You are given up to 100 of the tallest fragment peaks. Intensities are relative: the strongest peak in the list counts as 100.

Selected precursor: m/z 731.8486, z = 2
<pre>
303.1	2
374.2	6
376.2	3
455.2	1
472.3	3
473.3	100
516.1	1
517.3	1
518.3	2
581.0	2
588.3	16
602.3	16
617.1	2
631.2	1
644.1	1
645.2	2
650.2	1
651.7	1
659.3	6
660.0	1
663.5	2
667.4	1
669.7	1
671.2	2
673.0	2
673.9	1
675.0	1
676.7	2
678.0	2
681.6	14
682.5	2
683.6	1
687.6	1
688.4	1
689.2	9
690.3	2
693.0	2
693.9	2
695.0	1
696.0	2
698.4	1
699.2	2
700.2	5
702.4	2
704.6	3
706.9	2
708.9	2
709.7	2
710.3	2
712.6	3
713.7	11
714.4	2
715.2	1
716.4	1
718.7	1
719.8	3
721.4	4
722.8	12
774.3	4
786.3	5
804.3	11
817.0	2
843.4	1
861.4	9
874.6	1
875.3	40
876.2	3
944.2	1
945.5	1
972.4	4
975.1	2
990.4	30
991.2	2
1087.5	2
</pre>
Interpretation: [Acetyl]-MEAVESDADPK[TMT6plex] (99%)
Formula: C58[13C]4H100N13[15N]O24S
Precursor mass error: -2.3 ppm
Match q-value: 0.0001
Source protein: General transcription factor 3C polypeptide 5 (Gtf3c5, A1L1K6)
Order taken from the database: M1-A3, V4-E5
Fragment ions: y1 = 376.2, y2 = 473.3, y3 = 588.3, y4 = 659.3, y5 = 774.3, y6 = 861.4, b3 = 374.2, b5 = 602.3, b6 = 689.2, b7 = 804.3, b8 = 875.3, b7-H2O = 786.3, b9-H2O = 972.4, b9 or y7 = 990.4, p-H2O(2+) = 722.8, b6 isotope = 690.3, b8 isotope = 876.2

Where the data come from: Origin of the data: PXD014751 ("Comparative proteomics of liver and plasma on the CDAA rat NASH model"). This sample is of Rattus norvegicus origin. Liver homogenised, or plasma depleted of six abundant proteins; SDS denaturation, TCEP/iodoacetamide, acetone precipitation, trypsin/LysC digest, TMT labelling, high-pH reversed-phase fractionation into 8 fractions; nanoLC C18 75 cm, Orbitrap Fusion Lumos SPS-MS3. Experimental condition: strain: Han Wistar (RjHan:WI); time: 12 weeks on diet; diet: CDAA and CSAA animals mixed in one TMT plex. Cleaved with trypsin. The peptide ions were fragmented by CID; the mass spectrometer was Orbitrap Fusion Lumos. Fragments were measured at unit resolution, so match them within 0.5 m/z.